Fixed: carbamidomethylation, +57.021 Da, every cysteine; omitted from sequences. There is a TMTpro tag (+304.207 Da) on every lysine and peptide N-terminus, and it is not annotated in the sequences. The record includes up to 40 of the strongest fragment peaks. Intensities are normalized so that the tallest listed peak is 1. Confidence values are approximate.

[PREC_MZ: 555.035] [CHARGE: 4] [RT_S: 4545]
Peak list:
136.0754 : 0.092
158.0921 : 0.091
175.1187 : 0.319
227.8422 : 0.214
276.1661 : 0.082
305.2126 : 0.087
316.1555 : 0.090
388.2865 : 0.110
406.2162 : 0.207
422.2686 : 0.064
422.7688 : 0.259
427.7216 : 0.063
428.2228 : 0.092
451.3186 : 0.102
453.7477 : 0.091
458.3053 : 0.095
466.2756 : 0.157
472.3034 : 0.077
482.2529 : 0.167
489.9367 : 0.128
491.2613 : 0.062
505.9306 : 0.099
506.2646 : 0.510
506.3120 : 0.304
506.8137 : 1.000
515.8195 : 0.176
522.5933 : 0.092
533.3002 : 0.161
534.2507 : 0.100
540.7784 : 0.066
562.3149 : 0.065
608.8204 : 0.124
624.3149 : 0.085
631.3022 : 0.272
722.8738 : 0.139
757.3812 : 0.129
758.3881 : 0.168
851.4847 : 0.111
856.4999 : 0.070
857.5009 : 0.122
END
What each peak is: y1-NH3+ at 158.0921, y1+ at 175.1187, y2+ at 276.1661, cleaved tag at 305.2126, y5++ at 316.1555, b8+++ at 406.2162, b10+++ at 482.2529, b11+++ at 505.9306, y4+ at 534.2507, b8++ at 608.8204, y5+ at 631.3022, b10++ at 722.8738, b11++ at 758.3881
First choice: GRRPSQDDVEAAPEETR - high
Modifications: only the fixed ones
Calculated mass: 2216.1106 Da
Explained intensity: 30%
Bond coverage: 7 of 16
Protein's organism: Homo sapiens
Measured neutral mass: 2216.111 Da
Order taken from the database: G1-D8, V9-E10

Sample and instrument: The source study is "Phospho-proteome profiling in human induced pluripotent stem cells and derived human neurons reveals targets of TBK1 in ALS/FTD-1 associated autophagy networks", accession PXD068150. The biological source of the sample is Homo sapiens. Experimental condition: method: TMTpro 18-plex, Orbitrap HCD MS2. Proteolytic enzyme: trypsin. Fragmentation method: HCD.